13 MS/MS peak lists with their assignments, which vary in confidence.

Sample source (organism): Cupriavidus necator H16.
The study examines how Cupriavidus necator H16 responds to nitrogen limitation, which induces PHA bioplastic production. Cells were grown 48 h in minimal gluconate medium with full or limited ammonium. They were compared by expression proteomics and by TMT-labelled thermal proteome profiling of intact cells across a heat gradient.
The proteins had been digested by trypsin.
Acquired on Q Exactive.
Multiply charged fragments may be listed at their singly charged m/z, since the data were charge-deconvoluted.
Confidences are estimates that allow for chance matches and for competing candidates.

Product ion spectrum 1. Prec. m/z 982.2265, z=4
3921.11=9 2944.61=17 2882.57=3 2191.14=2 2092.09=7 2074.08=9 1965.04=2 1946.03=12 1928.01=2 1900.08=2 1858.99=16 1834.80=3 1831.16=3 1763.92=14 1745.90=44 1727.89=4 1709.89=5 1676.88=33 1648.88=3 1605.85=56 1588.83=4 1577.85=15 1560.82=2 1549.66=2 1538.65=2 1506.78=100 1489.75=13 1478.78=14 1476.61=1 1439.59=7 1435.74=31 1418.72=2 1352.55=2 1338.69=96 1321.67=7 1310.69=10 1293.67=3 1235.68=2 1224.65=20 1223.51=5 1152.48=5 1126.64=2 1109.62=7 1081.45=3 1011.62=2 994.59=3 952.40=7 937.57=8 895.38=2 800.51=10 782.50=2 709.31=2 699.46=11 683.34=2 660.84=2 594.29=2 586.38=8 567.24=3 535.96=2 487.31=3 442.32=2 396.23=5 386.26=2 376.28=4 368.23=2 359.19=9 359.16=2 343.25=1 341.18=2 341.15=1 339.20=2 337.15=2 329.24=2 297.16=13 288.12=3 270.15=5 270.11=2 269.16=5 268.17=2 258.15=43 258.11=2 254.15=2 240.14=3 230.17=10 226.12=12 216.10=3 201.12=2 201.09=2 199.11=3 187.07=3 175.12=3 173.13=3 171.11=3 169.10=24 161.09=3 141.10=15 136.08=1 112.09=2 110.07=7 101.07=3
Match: [+229.1629]-GVTVITHGDDNPAVASISQPAGAVSEAAEGGEAAGETPAA, carrying a sodium ion in place of a proton (+21.982 Da) at an undetermined site
Certainty: 0.90
Close rivals: none
Explained peaks:
  1506.78 b_13
  1338.69 b_11
  1605.85 b_14
  1745.90 b_16-H2O
  258.15 y_3
  1676.88 b_15
  1435.74 b_12
  169.10 int(PA)
  1224.65 b_10
  1858.99 b_17-H2O
  1577.85 a_14
  141.10 int(PA-CO)
  1763.92 b_16
  1478.78 a_13
  1489.75 b_13-NH3
  297.16 int(QPA)
  1946.03 b_18-H2O
  226.12 int(QP)
  699.46 b_5
  230.17 intact tag
  800.51 b_6
  1310.69 a_11
  2074.08 b_19-H2O
  359.19 y_4
  937.57 b_7
  586.38 b_4
  1439.59 y_16
  952.40 y_11
  110.07 Imm-H
  1321.67 b_11-NH3
  1109.62 b_9
  2092.09 b_19
  1152.48 y_13
  1223.51 y_14
  396.23 int(PAGAV)
  270.15 int(TPA)
  1588.83 b_14-NH3
  161.09 y_2
  1834.80 y_21
  487.31 b_3
  240.14 y_3-H2O
  199.11 int(TP)
  171.11 int(AV)
  567.24 y_6
  288.12 int(SEA)
  101.07 Imm-Q
  216.10 int(SQ)
  994.59 b_8
  173.13 int(VT-CO)
  1648.88 a_15
  1081.45 y_12
  187.07 int(EG)
  782.50 b_6-H2O
  201.12 int(VT)
  258.11 int(AEG)
  386.26 b_2
  270.11 int(SEA-H2O)
  1352.55 y_15
  201.09 int(EA)
  660.84 b_11-H2O++
  895.38 y_10
  709.31 y_8
  359.16 int(SEAA)
  1418.72 b_12-NH3
  341.18 y_4-H2O
  268.17 int(PAV)
  339.20 int(PAVA)

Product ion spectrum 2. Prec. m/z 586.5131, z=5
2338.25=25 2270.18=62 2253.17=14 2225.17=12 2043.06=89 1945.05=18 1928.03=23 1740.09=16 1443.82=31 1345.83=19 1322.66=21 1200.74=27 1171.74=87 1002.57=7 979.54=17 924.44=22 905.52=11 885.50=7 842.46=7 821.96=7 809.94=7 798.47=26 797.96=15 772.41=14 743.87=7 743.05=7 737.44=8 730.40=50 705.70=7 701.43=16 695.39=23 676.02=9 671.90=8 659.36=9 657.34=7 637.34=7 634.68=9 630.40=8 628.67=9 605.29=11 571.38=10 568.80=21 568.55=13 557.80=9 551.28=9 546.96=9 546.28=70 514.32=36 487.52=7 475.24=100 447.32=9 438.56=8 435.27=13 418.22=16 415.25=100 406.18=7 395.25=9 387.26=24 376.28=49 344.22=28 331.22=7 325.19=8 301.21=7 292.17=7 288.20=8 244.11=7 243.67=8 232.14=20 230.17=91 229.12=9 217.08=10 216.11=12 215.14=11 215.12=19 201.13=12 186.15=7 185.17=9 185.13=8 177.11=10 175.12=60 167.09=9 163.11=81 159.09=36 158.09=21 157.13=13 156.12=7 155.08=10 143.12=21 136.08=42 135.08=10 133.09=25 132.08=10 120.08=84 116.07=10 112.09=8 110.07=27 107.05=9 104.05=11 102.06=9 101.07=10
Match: [+229.1629]-NAVTDLK[+229.1629]QDYLVADINLAGWGR and a potassium ion in place of a proton (+37.956 Da), position not fixed by the fragments
Certainty: 0.90
Close rivals: none
Explained peaks:
  415.25 b_2
  475.24 y_4
  230.17 intact tag
  2043.06 b_14
  546.28 y_5
  2270.18 b_16
  175.12 y_1
  730.40 b_5
  136.08 Imm-Y
  159.09 Imm-W
  514.32 b_3
  1443.82 b_9
  344.22 b_1
  1200.74 b_7
  387.26 a_2
  158.09 y_1-NH3
  1322.66 y_12
  232.14 y_2
  215.12 y_2-NH3
  418.22 y_3
  2253.17 b_16-NH3
  157.13 int(LA-CO)
  216.11 int(GW-CO)
  201.13 int(VT)
  605.29 y_11++
  217.08 int(TD)
  101.07 Imm-Q
  229.12 int(DL)
  659.36 y_6
  185.13 int(LA)
  112.09 Imm-R-NH3
  244.11 int(GW)

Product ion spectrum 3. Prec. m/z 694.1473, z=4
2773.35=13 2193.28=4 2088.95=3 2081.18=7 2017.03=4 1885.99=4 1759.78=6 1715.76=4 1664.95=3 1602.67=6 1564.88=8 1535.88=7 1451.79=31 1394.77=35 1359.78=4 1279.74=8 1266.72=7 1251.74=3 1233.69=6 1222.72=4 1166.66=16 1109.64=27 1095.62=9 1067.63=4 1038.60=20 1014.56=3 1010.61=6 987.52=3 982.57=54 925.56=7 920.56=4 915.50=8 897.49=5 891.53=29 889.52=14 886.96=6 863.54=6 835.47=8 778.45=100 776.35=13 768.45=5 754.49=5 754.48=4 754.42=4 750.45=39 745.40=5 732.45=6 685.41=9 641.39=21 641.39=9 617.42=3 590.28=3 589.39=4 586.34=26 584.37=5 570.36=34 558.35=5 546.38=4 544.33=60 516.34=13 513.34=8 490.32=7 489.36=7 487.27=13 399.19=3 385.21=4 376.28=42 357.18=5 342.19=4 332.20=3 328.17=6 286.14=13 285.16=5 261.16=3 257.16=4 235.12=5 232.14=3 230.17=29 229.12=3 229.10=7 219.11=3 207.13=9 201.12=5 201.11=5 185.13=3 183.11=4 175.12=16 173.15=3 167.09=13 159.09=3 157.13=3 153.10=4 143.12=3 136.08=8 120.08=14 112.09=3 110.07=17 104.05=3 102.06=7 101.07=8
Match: [+229.1629]-TNVPHIFAIGDIVGQPMLAH[+57.0215]K[+229.1629]
Certainty: 0.75
Close rivals: none
Explained peaks:
  778.45 b_5
  544.33 b_3
  982.57 y_6
  376.28 y_1
  750.45 a_5
  1394.77 b_11
  570.36 y_2
  230.17 intact tag
  891.53 b_6
  1109.64 b_8
  641.39 y_3
  1038.60 b_7
  110.07 Imm-H
  120.08 Imm-F
  286.14 int(IGD)
  516.34 a_3
  641.39 b_4
  207.13 int(PH-CO)
  101.07 Imm-Q
  1279.74 b_10
  1266.72 y_9
  229.10 int(PM)
  1010.61 a_7
  863.54 a_6
  201.12 int(DI-CO)
  235.12 int(PH)
  357.18 int(AIGD)
  201.11 int(PM-CO)
  285.16 int(VGQ)
  342.19 int(PML)
  1222.72 b_9
  385.21 int(GDIV)
  754.48 y_4
  229.12 int(DI)
  104.05 Imm-M
  332.20 int(IFA)
  157.13 int(AI-CO)
  1664.95 y_13
  261.16 int(IF)
  219.11 int(FA)
  185.13 int(AI)
  1251.74 a_10

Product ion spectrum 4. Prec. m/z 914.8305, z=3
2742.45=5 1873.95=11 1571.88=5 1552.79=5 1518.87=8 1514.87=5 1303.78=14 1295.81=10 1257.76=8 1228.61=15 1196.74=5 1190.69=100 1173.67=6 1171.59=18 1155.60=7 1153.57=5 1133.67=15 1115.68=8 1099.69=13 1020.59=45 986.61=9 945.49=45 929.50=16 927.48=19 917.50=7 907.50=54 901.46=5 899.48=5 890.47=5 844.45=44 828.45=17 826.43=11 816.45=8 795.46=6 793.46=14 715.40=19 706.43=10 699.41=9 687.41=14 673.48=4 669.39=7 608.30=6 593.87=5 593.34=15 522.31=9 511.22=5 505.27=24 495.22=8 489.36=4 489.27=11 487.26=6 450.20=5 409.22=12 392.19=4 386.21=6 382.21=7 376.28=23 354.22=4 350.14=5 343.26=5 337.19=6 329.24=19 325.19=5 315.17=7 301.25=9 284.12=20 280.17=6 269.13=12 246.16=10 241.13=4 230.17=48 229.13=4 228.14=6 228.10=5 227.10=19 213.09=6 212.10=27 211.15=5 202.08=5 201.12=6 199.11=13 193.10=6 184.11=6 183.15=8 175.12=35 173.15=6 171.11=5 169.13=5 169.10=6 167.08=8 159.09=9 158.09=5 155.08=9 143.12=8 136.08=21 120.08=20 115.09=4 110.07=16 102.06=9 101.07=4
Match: [+229.1629]-VC[+57.0215]P[+15.9949]IETPEGPNIGLINSLALYAR
Certainty: 0.70
Close rivals: none
Explained peaks:
  1190.69 y_11
  907.50 y_8
  230.17 intact tag
  1020.59 y_9
  945.49 b_6
  844.45 b_5
  175.12 y_1
  212.10 int(PN)
  136.08 Imm-Y
  284.12 int(PEG)
  329.24 b_1
  927.48 b_6-H2O
  227.10 int(PE)
  715.40 b_4
  1171.59 b_8
  593.34 y_5
  1228.61 b_9
  1133.67 y_10
  1303.78 y_12
  687.41 a_4
  793.46 y_7
  199.11 int(TP)
  269.13 int(GPN)
  409.22 y_3
  489.27 b_2
  826.43 b_5-H2O
  246.16 y_2
  706.43 y_6
  102.06 Imm-E
  301.25 a_1
  522.31 y_4
  155.08 int(GP)
  495.22 int(PEGPN)
  816.45 a_5
  143.12 int(IG-CO)
  315.17 int(INS)
  382.21 int(GPNI)
  917.50 a_6
  228.14 int(NI)
  608.30 int(PEGPNI)
  201.12 int(SL)
  1173.67 y_11-NH3
  386.21 int(NSLA)
  184.11 int(PN-CO)
  171.11 int(IG)
  158.09 y_1-NH3
  1552.79 b_12
  1153.57 b_8-H2O
  202.08 int(NS)
  325.19 int(PNI)
  890.47 y_8-NH3
  1514.87 y_14
  1571.88 y_15
  392.19 y_3-NH3
  229.13 y_2-NH3

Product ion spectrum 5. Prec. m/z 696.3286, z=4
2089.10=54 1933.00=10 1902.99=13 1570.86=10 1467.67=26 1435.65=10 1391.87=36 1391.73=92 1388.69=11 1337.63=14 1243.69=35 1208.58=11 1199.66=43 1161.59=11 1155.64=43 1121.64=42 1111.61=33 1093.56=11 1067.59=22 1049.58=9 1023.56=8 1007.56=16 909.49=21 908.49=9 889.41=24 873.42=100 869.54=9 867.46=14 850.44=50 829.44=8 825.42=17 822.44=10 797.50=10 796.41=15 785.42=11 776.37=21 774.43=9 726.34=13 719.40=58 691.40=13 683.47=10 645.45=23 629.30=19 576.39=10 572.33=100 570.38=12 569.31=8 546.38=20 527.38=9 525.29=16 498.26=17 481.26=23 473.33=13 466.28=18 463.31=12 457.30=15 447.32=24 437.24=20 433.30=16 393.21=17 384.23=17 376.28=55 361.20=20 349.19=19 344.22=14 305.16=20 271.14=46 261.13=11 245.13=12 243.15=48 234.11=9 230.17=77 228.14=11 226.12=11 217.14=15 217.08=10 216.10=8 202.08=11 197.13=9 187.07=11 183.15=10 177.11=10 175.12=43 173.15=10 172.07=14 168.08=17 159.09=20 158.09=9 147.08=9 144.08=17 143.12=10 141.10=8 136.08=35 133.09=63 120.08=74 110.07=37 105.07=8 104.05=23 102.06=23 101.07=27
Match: GGLDFMK[+229.1629]DDENINSQP[+15.9949]FMHWR
Certainty: 0.80
Close rivals: GGLDFM[+15.9949]K[+229.1629]DDENINSQPFMHWR - 0.10
The peaks do not settle the modification site.
Explained peaks for the leading candidate:
  230.17 intact tag
  120.08 Imm-F
  175.12 y_1
  110.07 Imm-H
  101.07 Imm-Q
  889.41 y_6
  481.26 b_7-NH3++
  104.05 Imm-M
  102.06 Imm-E
  776.37 y_5
  159.09 Imm-W
  361.20 y_2
  629.30 y_4
  498.26 y_3
  1337.63 b_10
  726.34 b_11++
  228.14 b_3
  1208.58 b_9
  1093.56 b_8
  158.09 y_1-NH3

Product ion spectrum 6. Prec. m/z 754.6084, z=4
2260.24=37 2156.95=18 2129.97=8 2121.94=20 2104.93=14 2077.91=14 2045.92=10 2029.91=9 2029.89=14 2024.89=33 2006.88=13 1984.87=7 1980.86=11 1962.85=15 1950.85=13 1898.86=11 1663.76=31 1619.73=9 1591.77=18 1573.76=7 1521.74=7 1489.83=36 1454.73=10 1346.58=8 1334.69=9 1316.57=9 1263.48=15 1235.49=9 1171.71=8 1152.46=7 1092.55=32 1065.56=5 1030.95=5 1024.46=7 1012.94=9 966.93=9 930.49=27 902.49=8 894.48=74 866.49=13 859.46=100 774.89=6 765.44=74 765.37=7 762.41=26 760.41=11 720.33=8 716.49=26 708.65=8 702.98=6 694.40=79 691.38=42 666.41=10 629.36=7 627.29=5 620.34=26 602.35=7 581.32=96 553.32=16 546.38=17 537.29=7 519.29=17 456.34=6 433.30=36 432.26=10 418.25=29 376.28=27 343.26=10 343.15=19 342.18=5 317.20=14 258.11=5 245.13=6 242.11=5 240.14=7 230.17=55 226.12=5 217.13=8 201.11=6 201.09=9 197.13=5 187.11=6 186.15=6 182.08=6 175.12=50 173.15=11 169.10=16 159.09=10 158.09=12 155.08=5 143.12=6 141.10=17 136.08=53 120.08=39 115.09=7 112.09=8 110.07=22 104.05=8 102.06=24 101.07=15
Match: [+229.1629]-STYIAEPPFFQDFSMQPAATSASVR with a calcium ion in place of two protons (+37.947 Da); the site is not settled
Certainty: 0.90
Close rivals: none
Explained peaks:
  859.46 y_9
  581.32 b_3
  694.40 b_4
  765.44 b_5
  894.48 b_6
  230.17 intact tag
  136.08 Imm-Y
  175.12 y_1
  691.38 y_7
  120.08 Imm-F
  2024.89 y_18
  1663.76 b_12
  418.25 b_2
  620.34 y_6
  762.41 y_8
  102.06 Imm-E
  2121.94 y_19
  2156.95 b_16
  141.10 int(PA-CO)
  519.29 y_5
  553.32 a_3
  169.10 int(PA)
  101.07 Imm-Q
  317.20 b_1
  2104.93 y_19-NH3
  2006.88 y_18-H2O
  866.49 a_6
  158.09 y_1-NH3
  666.41 a_4
  432.26 y_4
  201.09 int(AE)
  1012.94 y_18++
  217.13 int(PF-CO)
  112.09 Imm-R-NH3
  104.05 Imm-M
  240.14 int(PAA)
  245.13 int(PF)
  187.11 int(SV)
  226.12 int(QP)
  342.18 int(PPF)

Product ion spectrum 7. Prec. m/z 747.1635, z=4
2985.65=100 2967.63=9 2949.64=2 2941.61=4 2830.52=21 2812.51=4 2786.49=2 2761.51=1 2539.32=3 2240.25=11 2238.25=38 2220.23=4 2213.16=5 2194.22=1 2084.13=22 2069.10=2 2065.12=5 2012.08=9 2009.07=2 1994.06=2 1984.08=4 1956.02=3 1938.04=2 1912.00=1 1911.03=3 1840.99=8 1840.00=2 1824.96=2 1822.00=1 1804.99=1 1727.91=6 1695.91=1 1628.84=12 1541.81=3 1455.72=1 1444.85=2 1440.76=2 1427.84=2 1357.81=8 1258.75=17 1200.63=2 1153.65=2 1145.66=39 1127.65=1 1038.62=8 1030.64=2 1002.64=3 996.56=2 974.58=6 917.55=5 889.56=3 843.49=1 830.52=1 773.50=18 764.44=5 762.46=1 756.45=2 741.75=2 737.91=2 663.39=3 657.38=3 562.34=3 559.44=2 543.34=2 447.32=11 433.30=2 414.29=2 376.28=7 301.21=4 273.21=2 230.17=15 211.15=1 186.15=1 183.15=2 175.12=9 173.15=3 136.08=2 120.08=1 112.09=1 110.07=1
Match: no reliable match

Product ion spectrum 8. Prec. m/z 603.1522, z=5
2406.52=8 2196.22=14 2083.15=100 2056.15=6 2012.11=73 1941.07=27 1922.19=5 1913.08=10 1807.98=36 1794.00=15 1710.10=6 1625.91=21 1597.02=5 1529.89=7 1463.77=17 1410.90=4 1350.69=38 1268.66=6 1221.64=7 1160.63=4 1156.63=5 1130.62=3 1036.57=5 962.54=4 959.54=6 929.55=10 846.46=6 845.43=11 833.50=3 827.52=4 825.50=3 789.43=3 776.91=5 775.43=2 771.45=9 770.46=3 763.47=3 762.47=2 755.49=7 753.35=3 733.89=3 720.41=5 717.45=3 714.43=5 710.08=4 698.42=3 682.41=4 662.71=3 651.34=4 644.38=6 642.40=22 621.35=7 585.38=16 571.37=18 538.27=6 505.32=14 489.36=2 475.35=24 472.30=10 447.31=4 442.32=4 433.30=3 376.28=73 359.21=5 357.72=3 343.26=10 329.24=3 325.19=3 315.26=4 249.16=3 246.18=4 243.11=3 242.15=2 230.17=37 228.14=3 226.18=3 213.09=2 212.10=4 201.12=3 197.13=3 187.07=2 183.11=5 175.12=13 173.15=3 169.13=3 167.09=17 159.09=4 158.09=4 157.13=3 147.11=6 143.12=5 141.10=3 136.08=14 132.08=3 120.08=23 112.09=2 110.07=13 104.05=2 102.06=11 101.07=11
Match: [+229.1629]-VLSDMAIH[+57.0215]DK[+229.1629]PAFAAIVNQVK[+229.1629]
Certainty: 0.75
Close rivals: none
Explained peaks:
  2083.15 b_15
  2012.11 b_14
  376.28 y_1
  230.17 intact tag
  1941.07 b_13
  475.35 y_2
  120.08 Imm-F
  1625.91 b_10
  1794.00 b_12
  2196.22 b_16
  110.07 Imm-H
  101.07 Imm-Q
  1913.08 a_13
  846.46 b_6
  959.54 b_7
  644.38 b_4
  1268.66 b_9
  183.11 int(LS-H2O)
  442.32 b_2
  201.12 int(LS)
  243.11 int(NQ)
  329.24 b_1
  228.14 int(QV)
  717.45 y_4
  775.43 b_5
  104.05 Imm-M

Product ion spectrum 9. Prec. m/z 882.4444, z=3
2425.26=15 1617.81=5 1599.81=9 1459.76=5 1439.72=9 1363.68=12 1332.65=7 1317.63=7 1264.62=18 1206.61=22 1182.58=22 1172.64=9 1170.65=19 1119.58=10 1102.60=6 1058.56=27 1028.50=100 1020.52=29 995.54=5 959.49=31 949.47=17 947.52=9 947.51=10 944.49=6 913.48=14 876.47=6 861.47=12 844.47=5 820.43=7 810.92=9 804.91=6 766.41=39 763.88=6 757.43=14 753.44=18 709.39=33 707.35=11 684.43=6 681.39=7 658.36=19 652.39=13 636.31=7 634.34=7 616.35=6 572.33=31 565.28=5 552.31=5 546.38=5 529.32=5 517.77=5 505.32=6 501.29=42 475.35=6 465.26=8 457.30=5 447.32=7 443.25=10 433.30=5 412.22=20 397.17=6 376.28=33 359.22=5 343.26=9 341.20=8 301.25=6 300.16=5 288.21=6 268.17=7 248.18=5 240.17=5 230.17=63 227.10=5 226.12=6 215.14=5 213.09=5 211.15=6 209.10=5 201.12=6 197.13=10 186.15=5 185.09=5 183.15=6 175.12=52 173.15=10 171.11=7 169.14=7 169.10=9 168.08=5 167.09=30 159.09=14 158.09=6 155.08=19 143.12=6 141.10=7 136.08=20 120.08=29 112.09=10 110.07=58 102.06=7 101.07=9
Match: [+229.1629]-GVDAHGFDP[+15.9949]GLQSVAELAAAGFDR
Certainty: 0.40
Close rivals: none
Explained peaks:
  1028.50 b_8
  230.17 intact tag
  110.07 Imm-H
  175.12 y_1
  501.29 b_3
  766.41 b_6
  709.39 b_5
  572.33 b_4
  120.08 Imm-F
  1020.52 y_10
  1206.61 y_12
  412.22 int(P[+15.9949]GLQ)
  949.47 y_9
  913.48 b_7
  707.35 y_7
  1119.58 y_11
  112.09 Imm-R-NH3
  1599.81 y_16-H2O
  101.07 Imm-Q
  1439.72 b_12
  820.43 y_8
  636.31 y_6
  171.11 int(GL)
  102.06 Imm-E
  681.39 a_5
  763.88 b_13++
  143.12 int(GL-CO)
  158.09 y_1-NH3
  300.16 int(VAE)
  565.28 y_5
  1617.81 y_16
  209.10 int(AH)

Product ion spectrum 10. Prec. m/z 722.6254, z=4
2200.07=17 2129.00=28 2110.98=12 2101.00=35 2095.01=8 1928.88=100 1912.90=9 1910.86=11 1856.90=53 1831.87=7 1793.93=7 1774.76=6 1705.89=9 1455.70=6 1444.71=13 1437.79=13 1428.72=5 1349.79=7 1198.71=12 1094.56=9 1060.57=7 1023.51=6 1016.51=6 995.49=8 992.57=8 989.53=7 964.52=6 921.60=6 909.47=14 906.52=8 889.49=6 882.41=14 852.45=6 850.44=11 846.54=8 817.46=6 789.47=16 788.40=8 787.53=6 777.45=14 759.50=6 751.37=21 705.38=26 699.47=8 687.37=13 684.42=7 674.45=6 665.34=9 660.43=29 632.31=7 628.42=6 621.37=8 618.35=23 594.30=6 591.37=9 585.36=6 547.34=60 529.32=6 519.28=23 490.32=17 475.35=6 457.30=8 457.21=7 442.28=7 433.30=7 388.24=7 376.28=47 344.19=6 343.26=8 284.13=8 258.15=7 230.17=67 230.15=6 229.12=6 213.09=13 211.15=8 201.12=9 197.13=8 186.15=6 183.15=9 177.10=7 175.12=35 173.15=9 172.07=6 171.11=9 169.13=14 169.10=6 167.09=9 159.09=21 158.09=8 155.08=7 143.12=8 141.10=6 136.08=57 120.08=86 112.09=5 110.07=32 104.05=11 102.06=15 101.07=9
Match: [+229.1629]-GTMVSFGNASGPVPPFDLSVLGNK[+229.1629] + a potassium ion in place of a proton (+37.956 Da) (site open)
Certainty: 0.90
Close rivals: none
Explained peaks:
  1928.88 b_17
  120.08 Imm-F
  230.17 intact tag
  547.34 y_3
  376.28 y_1
  2101.00 a_19
  660.43 y_4
  2129.00 b_19
  705.38 b_5
  618.35 b_4
  519.28 b_3
  490.32 y_2
  909.47 b_7
  687.37 b_5-H2O
  2110.98 b_19-H2O
  1910.86 b_17-H2O
  104.05 Imm-M
  1094.56 b_9
  846.54 y_6
  388.24 b_2
  1793.93 y_15
  852.45 b_6
  1023.51 b_8
  759.50 y_5

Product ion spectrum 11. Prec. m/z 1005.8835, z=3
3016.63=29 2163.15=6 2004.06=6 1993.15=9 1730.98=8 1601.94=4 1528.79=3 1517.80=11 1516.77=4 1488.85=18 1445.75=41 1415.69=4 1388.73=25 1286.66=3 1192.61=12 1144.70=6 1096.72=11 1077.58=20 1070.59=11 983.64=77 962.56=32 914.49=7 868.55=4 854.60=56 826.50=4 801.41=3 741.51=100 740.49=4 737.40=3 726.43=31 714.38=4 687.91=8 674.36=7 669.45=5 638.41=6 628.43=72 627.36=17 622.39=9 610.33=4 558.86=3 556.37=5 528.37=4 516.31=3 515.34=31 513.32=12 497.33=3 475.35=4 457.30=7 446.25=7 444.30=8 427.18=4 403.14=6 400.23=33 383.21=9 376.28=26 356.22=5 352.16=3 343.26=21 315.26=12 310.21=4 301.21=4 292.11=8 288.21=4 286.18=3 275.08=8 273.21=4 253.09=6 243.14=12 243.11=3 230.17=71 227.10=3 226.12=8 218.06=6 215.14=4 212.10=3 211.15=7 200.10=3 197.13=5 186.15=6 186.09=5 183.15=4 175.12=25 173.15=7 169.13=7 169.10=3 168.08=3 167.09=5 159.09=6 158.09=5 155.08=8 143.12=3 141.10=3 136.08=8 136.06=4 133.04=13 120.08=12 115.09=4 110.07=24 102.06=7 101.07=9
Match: [+229.1629]-ITALILEIC[+57.0215]GGQAGPVDDHVVNLPQR picked at isotope +1
Certainty: 0.99
Close rivals: none
Explained peaks:
  741.51 b_5
  983.64 b_7
  628.43 b_4
  230.17 intact tag
  854.60 b_6
  1445.75 y_13
  400.23 y_3
  962.56 y_8
  515.34 b_3
  726.43 y_6
  1388.73 y_12
  175.12 y_1
  110.07 Imm-H
  343.26 b_1
  1077.58 y_9
  627.36 y_5
  133.04 Imm-C(cam)
  315.26 a_1
  1192.61 y_10
  243.14 int(LE)
  513.32 y_4
  1096.72 b_8
  383.21 y_3-NH3
  101.07 Imm-Q
  226.12 int(PQ)
  275.08 int(C[+57.0215]GG)
  155.08 int(GP)
  444.30 b_2
  211.15 int(LP)
  169.13 int(PV-CO)
  102.06 Imm-E
  403.14 int(C[+57.0215]GGQ)
  253.09 int(DH)
  218.06 int(C[+57.0215]G)
  197.13 int(PV)
  186.09 int(GQ)
  356.22 int(ILE)
  158.09 y_1-NH3
  610.33 y_5-NH3
  215.14 int(LE-CO)
  427.18 int(PVDD)
  714.38 y_13-H2O++
  183.15 int(LP-CO)
  243.11 int(GGQ)
  352.16 int(DHV)
  286.18 int(TAL)
  497.33 b_3-H2O
  200.10 int(QA)

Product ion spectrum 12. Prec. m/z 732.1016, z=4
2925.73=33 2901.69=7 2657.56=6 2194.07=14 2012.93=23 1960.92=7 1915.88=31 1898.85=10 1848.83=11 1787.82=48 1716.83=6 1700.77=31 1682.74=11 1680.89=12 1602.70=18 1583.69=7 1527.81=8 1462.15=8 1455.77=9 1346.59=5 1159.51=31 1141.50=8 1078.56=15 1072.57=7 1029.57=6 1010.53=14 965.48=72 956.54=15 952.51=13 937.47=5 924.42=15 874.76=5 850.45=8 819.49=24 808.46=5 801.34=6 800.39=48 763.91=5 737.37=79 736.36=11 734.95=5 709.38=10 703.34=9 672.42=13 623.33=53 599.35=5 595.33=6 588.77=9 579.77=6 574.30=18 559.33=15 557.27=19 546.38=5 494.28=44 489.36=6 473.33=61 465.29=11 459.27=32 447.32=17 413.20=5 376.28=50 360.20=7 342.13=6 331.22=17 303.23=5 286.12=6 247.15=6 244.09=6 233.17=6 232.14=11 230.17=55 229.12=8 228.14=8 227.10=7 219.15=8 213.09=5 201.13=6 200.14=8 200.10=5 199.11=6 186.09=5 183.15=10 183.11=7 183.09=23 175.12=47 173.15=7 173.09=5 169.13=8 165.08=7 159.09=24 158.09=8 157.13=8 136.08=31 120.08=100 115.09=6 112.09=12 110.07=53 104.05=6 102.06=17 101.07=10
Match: [+229.1629]-TYENLDLFVFYDQPLPEDVQGR with a calcium ion in place of two protons (+37.947 Da) (unlocalised)
Certainty: 0.90
Close rivals: none
Explained peaks:
  120.08 Imm-F
  737.37 b_4
  965.48 b_6
  230.17 intact tag
  623.33 b_3
  1787.82 b_12
  800.39 y_7
  175.12 y_1
  494.28 b_2
  459.27 y_4
  1700.77 y_14
  1915.88 b_13
  136.08 Imm-Y
  2012.93 b_14
  557.27 y_5-NH3
  574.30 y_5
  331.22 b_1
  102.06 Imm-E
  1078.56 b_7
  924.42 y_15++
  1010.53 y_9
  112.09 Imm-R-NH3
  1682.74 y_14-H2O
  232.14 y_2
  101.07 Imm-Q
  1898.85 b_13-NH3
  703.34 y_6
  219.15 int(FV-CO)
  850.45 b_5
  200.14 int(NL-CO)
  229.12 int(LD)
  228.14 int(NL)
  158.09 y_1-NH3
  227.10 int(PE)
  1583.69 y_13-H2O
  1960.92 y_16
  360.20 y_3
  595.33 a_3
  199.11 int(PE-CO)
  201.13 int(LD-CO)
  342.13 int(PED)
  247.15 int(FV)
  244.09 int(EN)
  303.23 a_1
  186.09 int(QG)

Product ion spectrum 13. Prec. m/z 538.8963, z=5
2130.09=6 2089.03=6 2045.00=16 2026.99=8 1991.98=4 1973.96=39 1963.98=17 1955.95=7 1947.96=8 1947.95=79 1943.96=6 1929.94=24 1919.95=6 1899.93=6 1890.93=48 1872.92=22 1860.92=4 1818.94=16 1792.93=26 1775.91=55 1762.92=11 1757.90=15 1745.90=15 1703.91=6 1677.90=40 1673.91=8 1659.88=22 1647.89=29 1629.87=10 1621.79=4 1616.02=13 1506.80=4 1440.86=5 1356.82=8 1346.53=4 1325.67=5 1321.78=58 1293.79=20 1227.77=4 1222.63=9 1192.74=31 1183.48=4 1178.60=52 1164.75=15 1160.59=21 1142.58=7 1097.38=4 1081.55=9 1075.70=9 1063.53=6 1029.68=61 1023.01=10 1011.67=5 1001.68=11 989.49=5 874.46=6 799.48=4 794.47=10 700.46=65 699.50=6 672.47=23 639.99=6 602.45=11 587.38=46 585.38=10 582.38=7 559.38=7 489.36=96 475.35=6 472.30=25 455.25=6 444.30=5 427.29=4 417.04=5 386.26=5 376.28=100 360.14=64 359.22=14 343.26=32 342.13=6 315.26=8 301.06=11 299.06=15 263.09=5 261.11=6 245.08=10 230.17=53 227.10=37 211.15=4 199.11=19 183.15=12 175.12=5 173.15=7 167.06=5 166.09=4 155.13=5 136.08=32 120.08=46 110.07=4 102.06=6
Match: [+229.1629]-ELLSK[+229.1629]YEFPGDDTPIIK[+229.1629] with a calcium ion in place of two protons (+37.947 Da) (unlocalised)
Certainty: 0.90
Close rivals: none
Explained peaks:
  376.28 y_1
  489.36 y_2
  1029.68 b_5
  1321.78 b_7
  1775.91 b_11
  230.17 intact tag
  1890.93 b_12
  120.08 Imm-F
  1973.96 b_13-H2O
  136.08 Imm-Y
  1192.74 b_6
  472.30 b_2
  1872.92 b_12-H2O
  1293.79 a_7
  1963.98 a_13
  1757.90 b_11-H2O
  1164.75 a_6
  359.22 b_1
  602.45 y_3
  1001.68 a_5
  585.38 b_3
  1222.63 y_9
  2089.03 b_14
  699.50 y_4
  102.06 Imm-E
  444.30 a_2
  1011.67 b_5-H2O
  1991.98 b_13